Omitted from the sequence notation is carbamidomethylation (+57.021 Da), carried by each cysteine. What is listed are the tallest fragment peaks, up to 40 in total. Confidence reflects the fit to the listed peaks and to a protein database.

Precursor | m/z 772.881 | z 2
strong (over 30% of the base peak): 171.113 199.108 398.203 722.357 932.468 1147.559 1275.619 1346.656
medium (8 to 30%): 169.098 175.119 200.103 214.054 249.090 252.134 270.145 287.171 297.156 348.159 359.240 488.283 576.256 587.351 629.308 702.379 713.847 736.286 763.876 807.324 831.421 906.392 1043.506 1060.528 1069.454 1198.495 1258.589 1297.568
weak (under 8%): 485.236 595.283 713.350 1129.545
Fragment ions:
  169.098 internal PA
  171.113 a2
  175.119 y1
  199.108 b2
  200.103 internal AQ
  252.134 b3-H2O
  270.145 b3
  297.156 internal PAQ
  359.240 y3
  398.203 b4
  485.236 b5
  488.283 y4
  587.351 y5
  595.283 b6-H2O
  629.308 y11-H2O++
  702.379 y6
  713.350 y13-H2O++
  713.847 y13-NH3++
  722.357 y13++
  763.876 precursor-H2O++
  831.421 y7
  932.468 y8
  1043.506 y9-NH3
  1060.528 y9
  1129.545 y10-H2O
  1147.559 y10
  1258.589 y11-NH3
  1275.619 y11
  1346.656 y12
Peptide: TPAQSQTEDVEALR (99%)
Modified residues: none
Molecular formula: C63H105N19O26
Calculated monoisotopic mass: 1543.7478 Da
Matched intensity: 78%
Bond coverage: 12 of 13
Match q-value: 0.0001
Protein match: Slr0455 protein (slr0455, P74694)
Neutral mass: 1543.747 Da
Residues whose order the peaks leave open: A12-L13
Probable co-eluting peptide: TM[Oxidation]VEYVACPSCGR [z=2] - b2 249.090, b3 348.159, y5 576.256, y6 736.286, y7 807.324, y8 906.392, y9 1069.454, y10 1198.495, y11 1297.568

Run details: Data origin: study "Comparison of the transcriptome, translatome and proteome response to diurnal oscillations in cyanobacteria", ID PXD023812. Sample: Synechocystis sp. PCC 6803 substr. GT-I. Recorded for this sample: strain: PCC 6803 substrain GT-I; material: cells; medium: BG-11; setting: turbidostat photobioreactor, artificial day-night light regime, 7% CO2. Digestion was done with trypsin. Fragmentation: HCD; instrument: Q Exactive HF.